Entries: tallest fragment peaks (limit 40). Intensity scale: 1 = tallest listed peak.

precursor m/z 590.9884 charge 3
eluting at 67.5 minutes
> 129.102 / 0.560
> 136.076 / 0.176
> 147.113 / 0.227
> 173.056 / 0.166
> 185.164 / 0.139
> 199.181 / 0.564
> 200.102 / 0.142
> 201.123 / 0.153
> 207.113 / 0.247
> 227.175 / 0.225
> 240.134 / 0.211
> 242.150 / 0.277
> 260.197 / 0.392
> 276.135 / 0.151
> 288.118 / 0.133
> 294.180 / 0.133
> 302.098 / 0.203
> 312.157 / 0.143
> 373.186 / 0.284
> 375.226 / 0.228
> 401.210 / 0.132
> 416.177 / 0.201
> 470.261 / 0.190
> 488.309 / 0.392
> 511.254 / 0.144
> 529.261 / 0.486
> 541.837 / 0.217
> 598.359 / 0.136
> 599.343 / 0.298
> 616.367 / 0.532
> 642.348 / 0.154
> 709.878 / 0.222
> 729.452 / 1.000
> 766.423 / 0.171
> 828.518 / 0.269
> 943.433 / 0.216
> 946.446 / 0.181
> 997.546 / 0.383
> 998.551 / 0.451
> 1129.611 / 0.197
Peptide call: ISEAQIGDEVLQLDLK
Match confidence: 0.99
PTMs: none | Mass error: +1.3 ppm | Bond coverage: 10 of 15 | Taxon: Psylliodes chrysocephalus | Measured neutral mass: 1769.943 Da
Matched peaks:
> 129.102 / 0.560 [y1-H2O]
> 136.076 / 0.176 [n/a]
> 147.113 / 0.227 [y1]
> 173.056 / 0.166 [int. GD]
> 185.164 / 0.139 [n/a]
> 199.181 / 0.564 [n/a]
> 200.102 / 0.142 [int. AQ]
> 201.123 / 0.153 [b2]
> 207.113 / 0.247 [n/a]
> 227.175 / 0.225 [n/a]
> 240.134 / 0.211 [n/a]
> 242.150 / 0.277 [int. QI]
> 260.197 / 0.392 [y2]
> 276.135 / 0.151 [n/a]
> 288.118 / 0.133 [int. SEA]
> 294.180 / 0.133 [n/a]
> 302.098 / 0.203 [int. GDE]
> 312.157 / 0.143 [b3-H2O]
> 373.186 / 0.284 [n/a]
> 375.226 / 0.228 [y3]
> 401.210 / 0.132 [n/a]
> 416.177 / 0.201 [int. SEAQ]
> 470.261 / 0.190 [int. EVLQ]
> 488.309 / 0.392 [y4]
> 511.254 / 0.144 [b5-H2O]
> 529.261 / 0.486 [b5]
> 541.837 / 0.217 [n/a]
> 598.359 / 0.136 [y5-H2O]
> 599.343 / 0.298 [y5-NH3]
> 616.367 / 0.532 [y5]
> 642.348 / 0.154 [b6]
> 709.878 / 0.222 [n/a]
> 729.452 / 1.000 [y6]
> 766.423 / 0.171 [n/a]
> 828.518 / 0.269 [y7]
> 943.433 / 0.216 [b9]
> 946.446 / 0.181 [n/a]
> 997.546 / 0.383 [n/a]
> 998.551 / 0.451 [n/a]
> 1129.611 / 0.197 [y10]

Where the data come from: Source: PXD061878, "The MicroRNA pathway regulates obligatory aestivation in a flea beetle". The sample analysed here came from Psylliodes chrysocephalus. Conditions of this sample: material: whole body, adult females (pool of 4). Proteolysis was carried out with trypsin. Peptides were fragmented with HCD and the spectra were recorded on Q Exactive.